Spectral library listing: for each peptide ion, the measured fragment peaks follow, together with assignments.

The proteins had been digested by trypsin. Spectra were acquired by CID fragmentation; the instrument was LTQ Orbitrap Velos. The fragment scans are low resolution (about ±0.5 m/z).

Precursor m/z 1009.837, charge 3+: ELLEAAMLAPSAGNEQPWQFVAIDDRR
609.4 1
627.5 1
629.4 1
702.1 2 y11(2+)
740.6 2
757.7 2
758.6 2 b7
766.1 1
811.5 3
829.3 2
830.6 2
853.6 3
854.5 2
857.6 2
871.5 8 b8
872.6 1 b8 iso1
887.8 1
915.9 1
917.0 1
924.7 2
925.4 1
929.3 2
934.5 1
942.6 14 b9
943.7 3 b9 iso1
944.8 1
947.5 1
970.0 4
970.6 4
976.3 1
991.6 1
992.5 2
995.1 2 y17(2+)
1026.2 2
1035.0 3
1043.8 100 y18(2+)
1044.6 13
1049.7 1
1050.8 1
1079.4 45 y19(2+)
1080.2 5
1084.8 1
1106.6 1
1119.5 1
1127.9 1
1135.9 17 y20(2+)
1136.8 3
1141.4 1
1161.7 2
1162.8 2
1187.0 2
1201.5 13 y21(2+)
1202.2 5
1236.9 11 y22(2+)
1237.7 2
1272.4 7 y23(2+)
1273.4 1
1337.1 5 y24(2+)
1337.8 1
1499.2 1
1499.9 1
Confidence in the match: near certain